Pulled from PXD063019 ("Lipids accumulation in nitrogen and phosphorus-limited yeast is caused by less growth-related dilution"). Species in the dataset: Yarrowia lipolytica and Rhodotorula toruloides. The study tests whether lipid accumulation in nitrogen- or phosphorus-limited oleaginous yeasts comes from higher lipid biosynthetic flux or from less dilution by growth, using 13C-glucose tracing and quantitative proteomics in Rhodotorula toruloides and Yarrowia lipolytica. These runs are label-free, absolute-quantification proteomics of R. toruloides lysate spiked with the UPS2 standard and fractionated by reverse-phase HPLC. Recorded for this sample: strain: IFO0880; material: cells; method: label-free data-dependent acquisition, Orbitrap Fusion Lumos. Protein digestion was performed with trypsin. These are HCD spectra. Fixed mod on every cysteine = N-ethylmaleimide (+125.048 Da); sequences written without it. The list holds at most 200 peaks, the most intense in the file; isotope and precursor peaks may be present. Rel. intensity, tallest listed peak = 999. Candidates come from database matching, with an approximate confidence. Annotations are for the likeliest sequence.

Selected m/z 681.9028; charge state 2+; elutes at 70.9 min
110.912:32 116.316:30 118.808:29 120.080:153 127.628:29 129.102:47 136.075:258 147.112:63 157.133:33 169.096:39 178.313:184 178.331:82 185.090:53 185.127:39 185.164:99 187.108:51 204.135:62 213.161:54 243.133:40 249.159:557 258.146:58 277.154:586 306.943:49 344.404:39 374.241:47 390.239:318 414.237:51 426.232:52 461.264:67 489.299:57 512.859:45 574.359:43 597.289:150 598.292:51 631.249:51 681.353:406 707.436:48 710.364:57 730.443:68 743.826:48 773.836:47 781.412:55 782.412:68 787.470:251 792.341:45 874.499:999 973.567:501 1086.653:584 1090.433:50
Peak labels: y10 874.499 | b2 277.154 | y12 1086.653 | a2 249.159 | y11 973.567 | b3 390.239 | immonium Y 136.075 | y9 787.470 | int. LV-CO 185.164 | y8 730.443 | y5 461.264 | y1 147.112 | y2 204.135 | int. ISG 258.146 | b4 489.299 | int. LV 213.161 | y2-NH3 187.108 | y4 374.241 | y1-H2O 129.102 | y6 574.359
Candidate: YILVSGGVISGIGK
Chance of being right: 99%
PTMs: none | Error: -0.6 ppm | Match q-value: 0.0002 | Observed mass: 1361.791 Da